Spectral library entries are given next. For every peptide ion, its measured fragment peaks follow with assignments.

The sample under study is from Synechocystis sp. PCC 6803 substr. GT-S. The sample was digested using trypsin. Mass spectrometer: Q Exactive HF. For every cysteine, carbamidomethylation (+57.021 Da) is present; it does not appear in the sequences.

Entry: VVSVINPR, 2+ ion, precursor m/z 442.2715
```text
	70.066 <70> (Imm-P)
	72.081 <775> (Imm-V)
	84.045 <63>
	84.081 <263>
	86.097 <694> (Imm-L/I)
	124.076 <259>
	129.102 <91>
	136.076 <185>
	147.113 <90>
	159.113 <70> (internal VS-CO)
	171.149 <787> (a2)
	175.119 <91> (y1)
	180.101 <56>
	187.108 <53> (internal VS)
	199.144 <340> (b2)
	204.134 <52>
	207.113 <75>
	210.025 <47>
	215.139 <317>
	243.134 <250>
	268.166 <61> (b3-H2O)
	272.172 <54> (y2)
	275.171 <110>
	288.203 <60>
	343.208 <142>
	355.197 <87>
	374.239 <49>
	386.213 <61> (y3)
	426.234 <46>
	456.293 <237>
	490.293 <54>
	499.298 <205> (y4)
	571.318 <75>
	598.368 <92> (y5)
	623.276 <47>
	642.356 <347>
	685.398 <999> (y6)
	697.353 <116>
	771.398 <99>
	784.466 <59> (y7)
```
Match confidence: 0.99

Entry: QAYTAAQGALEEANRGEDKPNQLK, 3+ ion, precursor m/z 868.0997
```text
	182.092 <54> (b2-H2O)
	200.103 <168> (b2)
	318.144 <30>
	345.155 <32> (b3-H2O)
	346.137 <46> (b3-NH3)
	363.166 <133> (b3)
	429.176 <134>
	447.187 <93> (b4-NH3)
	464.214 <31> (b4)
	500.214 <164>
	517.241 <43> (b5-H2O)
	518.226 <91> (b5-NH3)
	589.261 <65> (b6-NH3)
	599.351 <89> (y5)
	727.445 <146> (y6)
	749.884 <33> (y13 2+)
	801.735 <28> (y22 3+)
	814.403 <46> (y14 2+)
	856.096 <30>
	856.426 <109>
	862.097 <514> (prec-H2O 3+)
	862.430 <999> (prec-NH3 3+)
	870.949 <71> (y15 2+)
	906.464 <56> (y16 2+)
	929.413 <30> (b18-H2O 2+)
	929.929 <40>
	934.975 <309> (y17 2+)
	990.495 <86> (y18-NH3 2+)
	999.009 <190> (y18 2+)
	1017.009 <28>
	1026.004 <34> (y19-NH3 2+)
	1034.526 <319> (y19 2+)
	1070.044 <221> (y20 2+)
	1112.061 <29> (y21-NH3 2+)
	1120.568 <259> (y21 2+)
	1193.583 <28> (y22-NH3 2+)
	1202.104 <214> (y22 2+)
	1202.601 <366> (y22 2+ iso1)
	1237.629 <37> (y23 2+)
	1238.115 <49>
```
Match confidence: 0.99